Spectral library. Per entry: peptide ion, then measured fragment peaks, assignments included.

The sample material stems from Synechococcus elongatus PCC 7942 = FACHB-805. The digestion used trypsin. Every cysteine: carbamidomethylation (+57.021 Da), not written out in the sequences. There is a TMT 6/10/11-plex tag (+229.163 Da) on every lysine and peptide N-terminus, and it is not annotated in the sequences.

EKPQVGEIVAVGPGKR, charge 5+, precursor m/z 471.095
(121.065,2); (143.118,2); (156.123,2); (174.153,3); (175.119,3) (y1)
(212.142,8); (229.167,22); (230.170,23) (cleaved tag); (242.186,5); (243.190,26)
(245.181,5); (246.193,9); (247.177,3); (248.181,100); (277.216,2)
(297.201,6); (298.204,11); (328.254,10); (344.742,3); (346.197,3)
(353.267,16); (358.739,10) (b2 2+); (363.726,2) (y5-NH3 2+); (370.293,4); (372.244,23) (y5 2+)
(407.265,2) (b3 2+); (415.779,5); (421.775,7) (y6 2+); (451.273,3); (457.294,27) (y7 2+)
(465.246,2); (506.828,21) (y8 2+); (520.829,4) (b5 2+); (549.339,7) (b6 2+); (563.370,5) (y9 2+)
(599.864,7); (613.861,18) (b7 2+); (627.890,2) (y10 2+); (656.402,4) (y11 2+); (670.403,3) (b8 2+)
ID confidence: 0.99

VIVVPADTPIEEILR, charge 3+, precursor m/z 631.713
(110.072,7); (120.081,11); (136.076,17); (141.102,14) (int PA-CO); (158.092,7) (y1-NH3)
(169.097,13) (int PA); (175.119,47) (y1); (183.149,22) (int PI-CO); (211.144,8) (int PI); (230.170,38) (cleaved tag)
(248.181,12); (284.124,29) (int PAD); (290.146,26); (301.244,12) (a1); (329.239,32) (b1)
(376.276,13); (385.172,6) (int PADT); (401.288,8) (y3); (442.323,62) (b2); (463.308,9)
(469.229,9) (int PIEE); (502.327,6); (506.374,6); (513.397,10) (a3); (530.330,12) (y4)
(541.391,100) (b3); (599.315,11); (603.375,7); (633.414,7); (640.460,65) (b4)
(650.372,7); (659.373,27) (y5); (772.456,19) (y6); (869.510,52) (y7); (923.578,7) (b7)
(946.475,7); (948.500,9); (970.556,10) (y8); (1085.584,10) (y9); (1253.674,7) (y11)
ID confidence: 0.99

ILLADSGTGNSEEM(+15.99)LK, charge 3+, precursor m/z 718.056
(110.072,21); (120.081,11); (136.076,12); (159.076,7) (int GT); (167.082,6)
(175.119,15); (202.082,7) (int NS); (217.082,6) (int SE); (228.098,7); (230.170,74) (cleaved tag)
(233.128,6); (248.181,40); (259.075,7); (315.260,14) (a1); (343.254,31) (b1)
(376.276,100) (y1); (414.291,6); (456.338,38) (b2); (489.360,52) (y2); (505.319,12)
(569.423,50) (b3); (572.397,28) (y3-CH4SO); (605.280,18); (636.395,18) (y3); (640.460,30) (b4)
(652.386,23); (683.428,11); (701.440,25) (y4-CH4SO); (706.901,6); (754.440,6)
(755.487,58) (b5); (765.432,11) (y4); (785.938,6); (830.484,9) (y5-CH4SO); (842.518,16) (b6)
(899.543,18) (b7); (917.514,9) (y6-CH4SO); (1000.591,9) (b8); (1057.609,9) (b9); (1171.655,7) (b10)
ID confidence: 0.99

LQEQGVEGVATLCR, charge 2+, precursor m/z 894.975
(110.072,13); (173.150,6); (175.119,42) (y1); (212.933,16); (212.941,43)
(230.170,100) (cleaved tag); (248.181,58); (302.428,8); (315.259,31) (a1); (318.123,29) (y2-NH3)
(343.254,40) (b1); (471.313,18) (b2); (600.357,18) (b3); (620.320,8) (y5); (625.342,7)
(630.401,7); (630.902,20); (728.416,11) (b4); (776.406,22) (y7); (785.437,12) (b5)
(816.016,9); (830.009,10); (884.507,13) (b6); (885.959,8); (886.469,14) (precursor-NH3 2+)
(905.453,8) (y8); (1013.549,13) (b7); (1061.545,16) (y10); (1070.571,18) (b8); (1169.636,10) (b9)
(1189.600,18) (y11); (1318.644,23) (y12); (1429.677,8) (y13-NH3); (1446.702,19) (y13); (1559.785,10)
(1613.799,7); (1630.832,21); (1631.828,27); (1633.822,18); (1634.835,22)
ID confidence: 0.99